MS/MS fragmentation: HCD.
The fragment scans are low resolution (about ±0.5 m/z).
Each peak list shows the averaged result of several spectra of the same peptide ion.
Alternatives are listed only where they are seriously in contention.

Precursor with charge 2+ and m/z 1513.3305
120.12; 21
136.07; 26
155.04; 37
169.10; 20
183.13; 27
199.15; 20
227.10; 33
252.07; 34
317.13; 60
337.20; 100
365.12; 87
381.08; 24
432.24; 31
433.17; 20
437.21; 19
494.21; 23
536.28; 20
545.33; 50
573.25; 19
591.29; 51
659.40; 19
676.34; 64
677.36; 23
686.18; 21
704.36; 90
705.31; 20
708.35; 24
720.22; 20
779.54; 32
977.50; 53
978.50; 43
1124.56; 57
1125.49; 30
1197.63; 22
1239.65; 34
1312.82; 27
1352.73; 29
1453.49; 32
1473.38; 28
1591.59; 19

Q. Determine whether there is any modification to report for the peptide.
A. None to report.

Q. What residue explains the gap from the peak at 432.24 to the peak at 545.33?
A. The gap equals 113.09 and corresponds to leucine or isoleucine (L/I), which has a residue mass of 113.08.

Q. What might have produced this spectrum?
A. PGPLPELPVLALDYVVLDFPTAYIDGLK
Chance of being right: 0.99

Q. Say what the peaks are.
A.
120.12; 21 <F immonium>
136.07; 26 <Y immonium>
155.04; 37 <b2>
169.10; 20 <unassigned>
183.13; 27 <unassigned>
199.15; 20 <unassigned>
227.10; 33 <unassigned>
252.07; 34 <b3>
317.13; 60 <y3>
337.20; 100 <a4>
365.12; 87 <b4>
381.08; 24 <unassigned>
432.24; 31 <y4>
433.17; 20 <unassigned>
437.21; 19 <unassigned>
494.21; 23 <unassigned>
536.28; 20 <unassigned>
545.33; 50 <y5>
573.25; 19 <b6-H2O>
591.29; 51 <b6>
659.40; 19 <unassigned>
676.34; 64 <a7>
677.36; 23 <unassigned>
686.18; 21 <unassigned>
704.36; 90 <b7>
705.31; 20 <b7 M+1>
708.35; 24 <y6>
720.22; 20 <unassigned>
779.54; 32 <y7>
977.50; 53 <y9>
978.50; 43 <unassigned>
1124.56; 57 <y10>
1125.49; 30 <y10 M+1>
1197.63; 22 <b12>
1239.65; 34 <y11>
1312.82; 27 <b13>
1352.73; 29 <y12>
1453.49; 32 <unassigned>
1473.38; 28 <unassigned>
1591.59; 19 <unassigned>